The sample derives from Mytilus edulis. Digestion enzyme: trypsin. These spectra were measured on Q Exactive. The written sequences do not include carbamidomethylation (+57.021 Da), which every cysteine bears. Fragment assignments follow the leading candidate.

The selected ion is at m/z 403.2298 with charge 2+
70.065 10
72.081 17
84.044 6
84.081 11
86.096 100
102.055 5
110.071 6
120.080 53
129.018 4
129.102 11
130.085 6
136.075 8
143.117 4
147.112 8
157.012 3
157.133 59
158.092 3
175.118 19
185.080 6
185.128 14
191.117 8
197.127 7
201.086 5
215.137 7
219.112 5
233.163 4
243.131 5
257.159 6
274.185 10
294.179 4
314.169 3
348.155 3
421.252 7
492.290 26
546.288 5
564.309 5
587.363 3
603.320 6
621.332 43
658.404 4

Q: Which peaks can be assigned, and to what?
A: 72.08 (Imm-V); 84.04 (Imm-E-18); 86.10 (Imm-L/I); 102.06 (Imm-E); 120.08 (Imm-F); 157.13 (a2); 158.09 (y1-17); 175.12 (y1); 185.13 (b2); 191.12 (internal-AF-28); 201.09 (internal-EA); 215.14 (internal-LE-28); 219.11 (internal-AF); 243.13 (internal-LE); 257.16 (y2-17); 274.19 (y2); 314.17 (b3); 348.16 (internal-EAF); 421.25 (y3); 492.29 (y4); 603.32 (y5-18); 621.33 (y5)

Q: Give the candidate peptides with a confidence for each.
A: ALEAFVR (90%)

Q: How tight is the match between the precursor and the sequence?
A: Calculation gives m/z 403.2320, hence an error of -5.4 ppm.